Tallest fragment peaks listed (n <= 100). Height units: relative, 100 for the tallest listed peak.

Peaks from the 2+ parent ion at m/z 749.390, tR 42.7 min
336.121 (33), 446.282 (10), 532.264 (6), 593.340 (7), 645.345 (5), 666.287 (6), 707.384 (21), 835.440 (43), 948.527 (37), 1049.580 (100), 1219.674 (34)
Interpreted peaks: [(593.34, "y5"), (707.38, "y6"), (835.44, "y7"), (948.53, "y8"), (1049.58, "y9"), (1219.67, "y11"), (336.12, "b3")]
Assignment: DYGLTLQNFASIR 0.99
Modified residues: none
Monoisotopic mass: 1496.7623 Da
Cleavages seen: 7 of 12
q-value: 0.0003
Species: Arabidopsis thaliana
Neutral mass: 1496.765 Da
Order not fixed by the main ion series: D1-Y2, F9-R13

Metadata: Sample origin: Arabidopsis thaliana. Recorded for this sample: strain: Col-0; time: 2.5 weeks growth; medium: soil, 16 hour photoperiod. Digestion of the proteins employed trypsin. Which instrument? Q Exactive.